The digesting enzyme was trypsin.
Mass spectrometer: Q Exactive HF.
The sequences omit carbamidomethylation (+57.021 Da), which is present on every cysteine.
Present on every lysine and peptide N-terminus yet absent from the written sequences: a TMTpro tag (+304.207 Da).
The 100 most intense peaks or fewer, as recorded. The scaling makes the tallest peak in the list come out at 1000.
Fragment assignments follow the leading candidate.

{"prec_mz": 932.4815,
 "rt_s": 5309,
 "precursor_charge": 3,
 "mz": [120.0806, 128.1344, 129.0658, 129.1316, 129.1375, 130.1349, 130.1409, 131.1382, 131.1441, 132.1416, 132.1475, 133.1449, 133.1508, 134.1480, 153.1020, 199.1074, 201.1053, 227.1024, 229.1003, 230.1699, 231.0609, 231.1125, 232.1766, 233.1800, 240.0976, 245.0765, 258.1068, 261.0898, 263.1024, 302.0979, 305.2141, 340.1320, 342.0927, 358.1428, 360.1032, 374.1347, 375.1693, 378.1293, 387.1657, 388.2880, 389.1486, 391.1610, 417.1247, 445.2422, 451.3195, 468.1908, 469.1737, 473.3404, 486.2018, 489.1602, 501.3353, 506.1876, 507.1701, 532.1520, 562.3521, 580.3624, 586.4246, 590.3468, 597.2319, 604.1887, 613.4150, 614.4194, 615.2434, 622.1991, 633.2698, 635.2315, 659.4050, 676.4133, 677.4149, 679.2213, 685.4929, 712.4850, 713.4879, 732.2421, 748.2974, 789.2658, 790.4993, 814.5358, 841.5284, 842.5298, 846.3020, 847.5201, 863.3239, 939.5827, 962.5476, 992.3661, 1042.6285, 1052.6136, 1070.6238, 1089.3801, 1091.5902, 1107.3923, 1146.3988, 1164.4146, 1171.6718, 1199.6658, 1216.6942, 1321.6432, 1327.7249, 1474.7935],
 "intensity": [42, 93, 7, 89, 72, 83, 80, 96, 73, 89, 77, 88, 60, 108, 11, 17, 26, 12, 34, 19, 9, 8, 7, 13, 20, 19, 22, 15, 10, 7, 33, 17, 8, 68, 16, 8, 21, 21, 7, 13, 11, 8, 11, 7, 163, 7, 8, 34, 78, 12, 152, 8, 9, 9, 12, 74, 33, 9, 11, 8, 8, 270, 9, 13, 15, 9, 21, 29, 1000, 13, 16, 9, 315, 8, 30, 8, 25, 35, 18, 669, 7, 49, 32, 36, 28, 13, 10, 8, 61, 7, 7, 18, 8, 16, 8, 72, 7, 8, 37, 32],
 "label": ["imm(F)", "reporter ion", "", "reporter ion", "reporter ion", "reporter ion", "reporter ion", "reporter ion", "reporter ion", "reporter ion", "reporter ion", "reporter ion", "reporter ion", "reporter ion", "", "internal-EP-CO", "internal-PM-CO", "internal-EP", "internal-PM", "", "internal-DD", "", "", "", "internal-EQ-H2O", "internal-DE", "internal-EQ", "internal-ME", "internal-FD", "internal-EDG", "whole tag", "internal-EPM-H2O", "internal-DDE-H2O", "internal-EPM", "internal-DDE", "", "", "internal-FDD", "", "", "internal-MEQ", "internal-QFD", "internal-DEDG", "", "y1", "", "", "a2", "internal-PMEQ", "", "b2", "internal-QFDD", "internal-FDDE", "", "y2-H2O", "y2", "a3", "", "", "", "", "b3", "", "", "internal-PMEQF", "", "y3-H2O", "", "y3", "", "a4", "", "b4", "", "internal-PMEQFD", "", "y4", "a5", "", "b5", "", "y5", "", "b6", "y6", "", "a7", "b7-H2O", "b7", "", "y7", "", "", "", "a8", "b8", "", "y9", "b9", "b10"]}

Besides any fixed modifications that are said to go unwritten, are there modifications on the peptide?
No, none.

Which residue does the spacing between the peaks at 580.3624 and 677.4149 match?
Gap: 97.0525 | Match: proline (P) | Residue mass: 97.0528

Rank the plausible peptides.
PVIVEPMEQFDDEDGLPEK
Match confidence: 99%

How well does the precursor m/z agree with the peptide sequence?
The mass error is -0.2 ppm, as the calculated m/z is 932.4817.

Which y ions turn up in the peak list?
y1, y2, y3, y4, y5, y6, y7 and y9.

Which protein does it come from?
Paraspeckle component 1 (Pspc1, Q4KLH4), residues 228 to 246.

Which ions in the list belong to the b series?
b2, b3, b4, b5, b6, b7, b8, b9 and b10.